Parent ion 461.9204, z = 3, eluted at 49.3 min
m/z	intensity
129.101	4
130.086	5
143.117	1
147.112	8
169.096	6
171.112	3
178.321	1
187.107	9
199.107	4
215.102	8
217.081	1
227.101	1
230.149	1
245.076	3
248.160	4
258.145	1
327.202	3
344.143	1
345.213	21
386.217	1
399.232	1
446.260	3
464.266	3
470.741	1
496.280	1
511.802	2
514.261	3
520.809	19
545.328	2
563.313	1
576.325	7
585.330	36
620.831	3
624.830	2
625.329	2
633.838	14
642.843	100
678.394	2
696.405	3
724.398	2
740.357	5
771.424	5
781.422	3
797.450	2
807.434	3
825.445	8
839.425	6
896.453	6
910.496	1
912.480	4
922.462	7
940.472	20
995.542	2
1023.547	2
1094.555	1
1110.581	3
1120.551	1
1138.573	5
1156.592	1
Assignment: VDEIRPEVTPTK (almost certain, 99%)
Modifications: none; Molecular formula: C60H102N16O21; Calculated monoisotopic mass: 1382.7405 Da; Intensity explained: 74%; Backbone bonds with an ion: 10 of 11
Peak labels:
129.101	4	y1-H2O+
130.086	5	y1-NH3+
143.117	1	n/a
147.112	8	y1+
169.096	6	n/a
171.112	3	TP-CO internal
178.321	1	n/a
187.107	9	a2+
199.107	4	TP internal
215.102	8	b2+
217.081	1	DE-CO internal
227.101	1	PE internal
230.149	1	y2-H2O+
245.076	3	DE internal
248.160	4	y2+
258.145	1	n/a
327.202	3	y3-H2O+
344.143	1	b3+
345.213	21	y3+
386.217	1	y7++
399.232	1	EIR internal
446.260	3	y4+
464.266	3	y8++
470.741	1	n/a
496.280	1	n/a
511.802	2	y9-H2O++
514.261	3	DEIR internal
520.809	19	y9++
545.328	2	y5+
563.313	1	n/a
576.325	7	y10-H2O++
585.330	36	y10++
620.831	3	n/a
624.830	2	n/a
625.329	2	n/a
633.838	14	y11-H2O++
642.843	100	y11++
678.394	2	n/a
696.405	3	n/a
724.398	2	n/a
740.357	5	n/a
771.424	5	y7+
781.422	3	n/a
797.450	2	n/a
807.434	3	n/a
825.445	8	n/a
839.425	6	b7+
896.453	6	n/a
910.496	1	y8-NH3+
912.480	4	n/a
922.462	7	n/a
940.472	20	n/a
995.542	2	n/a
1023.547	2	n/a
1094.555	1	n/a
1110.581	3	n/a
1120.551	1	n/a
1138.573	5	n/a
1156.592	1	n/a

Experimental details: Species listed for the study: Yarrowia lipolytica and Rhodotorula toruloides. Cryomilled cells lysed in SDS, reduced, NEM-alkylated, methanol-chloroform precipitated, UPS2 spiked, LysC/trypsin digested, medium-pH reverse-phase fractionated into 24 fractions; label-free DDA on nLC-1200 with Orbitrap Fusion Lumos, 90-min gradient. Recorded for this sample: strain: IFO0880; material: cells; method: label-free data-dependent acquisition, Orbitrap Fusion Lumos. Digestion of the proteins employed trypsin. Tandem mass spectra were obtained by HCD.